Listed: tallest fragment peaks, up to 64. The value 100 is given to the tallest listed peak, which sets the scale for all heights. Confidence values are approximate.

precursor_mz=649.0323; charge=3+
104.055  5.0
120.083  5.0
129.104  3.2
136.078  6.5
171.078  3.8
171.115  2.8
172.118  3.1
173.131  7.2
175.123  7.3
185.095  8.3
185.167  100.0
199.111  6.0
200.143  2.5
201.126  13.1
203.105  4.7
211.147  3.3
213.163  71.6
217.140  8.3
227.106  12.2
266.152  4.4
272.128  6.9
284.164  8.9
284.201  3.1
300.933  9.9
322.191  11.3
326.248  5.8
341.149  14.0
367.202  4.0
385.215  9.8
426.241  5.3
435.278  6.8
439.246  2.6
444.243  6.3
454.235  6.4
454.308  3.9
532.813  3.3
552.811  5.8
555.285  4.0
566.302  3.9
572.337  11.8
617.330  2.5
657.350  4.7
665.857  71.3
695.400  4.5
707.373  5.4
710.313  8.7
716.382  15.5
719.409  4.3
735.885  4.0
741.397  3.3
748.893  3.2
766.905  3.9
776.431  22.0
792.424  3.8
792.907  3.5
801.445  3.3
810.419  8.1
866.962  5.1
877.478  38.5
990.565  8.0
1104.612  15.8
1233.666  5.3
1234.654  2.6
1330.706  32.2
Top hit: LVLSTTPENITGFHLFR
Probability correct: 0.99
PTMs: none | Chemical formula: C90H141N23O25 | Explained intensity: 79% | Cleavages seen: 15 of 16 | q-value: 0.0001 | From protein: ATP-binding protein (KIJ12_01820, A0A9Q3XSH8) | Species: Leuconostoc gasicomitatum | Order taken from the database: L1-V2
What each peak is: [(120.083, "imm F"), (171.115, "TP-CO internal"), (173.131, "LS-CO internal"), (175.123, "y1"), (185.095, "TT-H2O internal"), (185.167, "a2"), (199.111, "TP internal"), (201.126, "LS internal"), (203.105, "TT internal"), (213.163, "b2"), (227.106, "PE internal"), (322.191, "y2"), (326.248, "b3"), (341.149, "PEN internal"), (435.278, "y3"), (439.246, "y7++"), (454.235, "PENI internal"), (552.811, "y9++"), (555.285, "PENIT internal"), (572.337, "y4"), (617.330, "y10++"), (657.350, "y11-NH3++"), (665.857, "y11++"), (707.373, "y12-H2O++"), (716.382, "y12++"), (719.409, "y5"), (766.905, "y13++"), (776.431, "y6"), (810.419, "y14++"), (866.962, "y15++"), (877.478, "y7"), (990.565, "y8"), (1104.612, "y9"), (1330.706, "y11")]

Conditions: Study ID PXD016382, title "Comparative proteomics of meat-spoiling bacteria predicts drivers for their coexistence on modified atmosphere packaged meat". Recorded for this sample: material: bacterial cells; medium: meat simulation medium; time: exponential growth phase. Proteolysis: trypsin. Mass spectrometer Q Exactive HF-X, fragmentation HCD.